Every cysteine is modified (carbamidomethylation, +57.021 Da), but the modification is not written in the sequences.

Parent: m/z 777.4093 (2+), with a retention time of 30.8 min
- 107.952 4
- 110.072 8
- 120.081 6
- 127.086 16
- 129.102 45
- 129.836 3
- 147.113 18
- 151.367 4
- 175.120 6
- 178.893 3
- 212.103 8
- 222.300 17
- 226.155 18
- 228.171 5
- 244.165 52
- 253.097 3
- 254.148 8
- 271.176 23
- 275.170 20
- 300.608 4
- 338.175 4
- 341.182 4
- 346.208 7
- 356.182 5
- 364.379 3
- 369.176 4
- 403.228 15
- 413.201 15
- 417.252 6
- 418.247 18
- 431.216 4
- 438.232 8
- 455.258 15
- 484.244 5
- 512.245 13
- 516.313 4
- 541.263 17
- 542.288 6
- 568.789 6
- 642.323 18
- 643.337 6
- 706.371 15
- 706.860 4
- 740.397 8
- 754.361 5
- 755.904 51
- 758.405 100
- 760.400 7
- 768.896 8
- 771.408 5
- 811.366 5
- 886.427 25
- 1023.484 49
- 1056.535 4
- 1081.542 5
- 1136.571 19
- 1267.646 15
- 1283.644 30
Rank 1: (+43.01)-VKFIHDQTSPNPK [near certain]
Modified residues: carbamylation on the N-terminus; Order taken from the database: P10-N11
Explained peaks:
ion	m/z
Imm-H	110.072
Imm-F	120.081
y1-H2O	129.102
y1	147.113
int PN	212.103
y2-H2O	226.155
y2	244.165
b2-NH3	254.148
b2	271.176
y3-NH3	341.182
b3	418.247
y4-NH3	438.232
y4	455.258
y9++	512.245
y5	542.288
y10++	568.789
y11++	642.323
y6	643.337
y12++	706.371
precursor-NH3++	768.896
y7	771.408
y8	886.427
y9	1023.484
b9-H2O	1081.542
y10	1136.571
y11	1283.644

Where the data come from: Species sampled: Homo sapiens. Sample conditions: material: liver tissue; method: LC-MS/MS, Q Exactive HF. The sample was digested using trypsin. The fragments were produced by HCD.